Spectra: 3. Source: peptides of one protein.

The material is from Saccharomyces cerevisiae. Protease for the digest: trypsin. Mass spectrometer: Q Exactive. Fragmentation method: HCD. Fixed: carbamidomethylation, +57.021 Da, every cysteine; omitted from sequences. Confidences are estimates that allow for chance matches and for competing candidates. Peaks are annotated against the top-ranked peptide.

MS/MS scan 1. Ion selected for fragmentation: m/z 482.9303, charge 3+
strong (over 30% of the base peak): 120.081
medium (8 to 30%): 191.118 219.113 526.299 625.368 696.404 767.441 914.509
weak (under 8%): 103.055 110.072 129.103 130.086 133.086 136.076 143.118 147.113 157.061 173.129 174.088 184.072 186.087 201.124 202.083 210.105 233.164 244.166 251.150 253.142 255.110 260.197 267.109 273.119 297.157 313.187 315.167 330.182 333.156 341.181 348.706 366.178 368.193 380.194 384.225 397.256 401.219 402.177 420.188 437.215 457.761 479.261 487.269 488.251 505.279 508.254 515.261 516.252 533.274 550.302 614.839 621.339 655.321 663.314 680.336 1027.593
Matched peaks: y1 = 147.11, y2 = 260.20, y3 = 397.26, y4 = 526.30, y5 = 625.37, y5 2+ = 313.19, y6 = 696.40, y6 2+ = 348.71, y7 = 767.44, y7 2+ = 384.23, y8 = 914.51, y8 2+ = 457.76, y9 = 1027.59, y11 2+ = 614.84, b2 = 219.11, b3 = 333.16, b4 = 420.19, b5 = 533.27, b6 = 680.34, y1-H2O = 129.10, y1-NH3 = 130.09, b4-H2O = 402.18, b5-H2O = 515.26, b6-NH3 = 663.31, a2 = 191.12, a5 = 505.28, SI-CO internal = 173.13, NS-CO internal = 174.09, NS-H2O internal = 184.07, AN internal = 186.09, SI internal = 201.12, NS internal = 202.08, HI internal = 251.15, ANS-H2O internal = 255.11, EH internal = 267.11, ANS internal = 273.12, NSI-H2O internal = 297.16, NSI internal = 315.17, VEH internal = 366.18, EHI internal = 380.19, AVEH internal = 437.22, VEHI internal = 479.26, H immonium = 110.07, F immonium = 120.08
Call: FANSIFAAVEHIK (prob. 99%)

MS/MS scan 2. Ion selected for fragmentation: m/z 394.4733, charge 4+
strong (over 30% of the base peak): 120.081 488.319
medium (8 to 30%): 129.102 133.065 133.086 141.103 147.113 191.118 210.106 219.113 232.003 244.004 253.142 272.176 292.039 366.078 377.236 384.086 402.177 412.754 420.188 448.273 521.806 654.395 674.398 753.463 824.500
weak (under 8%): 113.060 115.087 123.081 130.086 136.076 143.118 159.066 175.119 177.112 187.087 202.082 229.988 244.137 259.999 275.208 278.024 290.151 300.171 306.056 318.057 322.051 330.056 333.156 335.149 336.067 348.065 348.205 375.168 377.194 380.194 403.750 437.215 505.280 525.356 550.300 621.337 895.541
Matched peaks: y1 = 147.11, y2 = 275.21, y4 = 525.36, y5 = 654.40, y6 = 753.46, y6 2+ = 377.24, y7 = 824.50, y7 2+ = 412.75, y8 = 895.54, y8 2+ = 448.27, y9 2+ = 521.81, y9 3+ = 348.21, b2 = 219.11, b3 = 333.16, b4 = 420.19, y1-H2O = 129.10, y1-NH3 = 130.09, y7-H2O 2+ = 403.75, b4-H2O = 402.18, a2 = 191.12, NS internal = 202.08, FAA internal = 290.15, EHI internal = 380.19, AVEH internal = 437.22, F immonium = 120.08
Call: FANSIFAAVEHIKK (prob. 99%)

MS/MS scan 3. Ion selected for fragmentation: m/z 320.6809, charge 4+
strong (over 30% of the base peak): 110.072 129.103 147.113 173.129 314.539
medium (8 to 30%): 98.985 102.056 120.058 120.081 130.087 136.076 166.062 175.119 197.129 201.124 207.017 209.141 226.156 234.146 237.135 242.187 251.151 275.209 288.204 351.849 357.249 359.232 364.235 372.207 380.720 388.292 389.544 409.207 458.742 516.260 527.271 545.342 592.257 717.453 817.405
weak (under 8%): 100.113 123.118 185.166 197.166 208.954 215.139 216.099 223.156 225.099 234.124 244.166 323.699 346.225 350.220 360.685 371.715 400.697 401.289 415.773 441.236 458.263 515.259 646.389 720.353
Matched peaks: y1 = 147.11, y2 = 234.15, y5 = 592.26, y6 = 720.35, y7 = 817.41, y7 2+ = 409.21, y8 2+ = 458.74, y9 2+ = 527.27, y9 3+ = 351.85, y10 3+ = 389.54, b3 = 364.24, y1-H2O = 129.10, y1-NH3 = 130.09, y7-NH3 2+ = 400.70, b3-H2O = 346.23, IHV internal = 350.22, E immonium = 102.06, H immonium = 110.07
Call: LIHVPKEDNSK (prob. 99%)

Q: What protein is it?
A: ATP-dependent RNA helicase MSS116, mitochondrial (MSS116, P15424).

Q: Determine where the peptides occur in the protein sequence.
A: LIHVPKEDNSK (90-100), FANSIFAAVEHIK (352-364), FANSIFAAVEHIKK (352-365).

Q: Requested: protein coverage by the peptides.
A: Residue count: 25 covered of 664 total (4%).